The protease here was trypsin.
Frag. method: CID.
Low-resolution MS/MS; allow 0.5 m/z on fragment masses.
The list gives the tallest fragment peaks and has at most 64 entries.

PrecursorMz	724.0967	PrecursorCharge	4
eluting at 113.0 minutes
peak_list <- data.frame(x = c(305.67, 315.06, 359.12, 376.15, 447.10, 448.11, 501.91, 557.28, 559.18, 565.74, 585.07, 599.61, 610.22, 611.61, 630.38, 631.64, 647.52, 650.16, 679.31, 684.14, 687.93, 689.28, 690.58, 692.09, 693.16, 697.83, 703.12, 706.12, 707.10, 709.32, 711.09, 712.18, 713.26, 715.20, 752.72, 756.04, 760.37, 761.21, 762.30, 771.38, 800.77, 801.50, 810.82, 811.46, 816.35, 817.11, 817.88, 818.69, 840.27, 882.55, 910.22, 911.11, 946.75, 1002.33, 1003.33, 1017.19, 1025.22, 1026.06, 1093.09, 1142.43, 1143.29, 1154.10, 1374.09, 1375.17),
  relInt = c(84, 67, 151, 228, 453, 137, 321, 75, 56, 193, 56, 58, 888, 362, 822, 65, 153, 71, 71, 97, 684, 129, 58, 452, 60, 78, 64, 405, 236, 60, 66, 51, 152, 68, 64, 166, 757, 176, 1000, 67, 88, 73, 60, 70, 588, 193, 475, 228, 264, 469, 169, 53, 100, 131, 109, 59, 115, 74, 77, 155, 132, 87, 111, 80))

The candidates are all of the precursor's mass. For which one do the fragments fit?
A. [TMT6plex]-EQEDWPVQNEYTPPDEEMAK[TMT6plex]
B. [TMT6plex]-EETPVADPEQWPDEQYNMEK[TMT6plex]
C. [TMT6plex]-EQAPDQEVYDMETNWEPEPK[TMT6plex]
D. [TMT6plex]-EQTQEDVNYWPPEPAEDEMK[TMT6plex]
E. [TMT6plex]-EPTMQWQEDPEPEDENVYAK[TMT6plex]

Option E: [TMT6plex]-EPTMQWQEDPEPEDENVYAK[TMT6plex].

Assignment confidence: near certain, 99%
Explained peaks: 376.15 y1, 447.10 y2, 610.22 y3, 305.67 y3^2, 709.32 y4, 647.52 y9^2, 760.37 y11^2, 817.88 y12^2, 882.55 y13^2, 946.75 y14^2, 359.12 b1, 557.28 b3, 816.35 b5, 1002.33 b6, 501.91 b6^2, 565.74 b7^2, 630.38 b8^2, 800.77 b11^2, 1093.09 b16^2, 1142.43 b17^2, 840.27 b12-H2O^2, 687.93 b9^2 or b4, 448.11 y2 M+1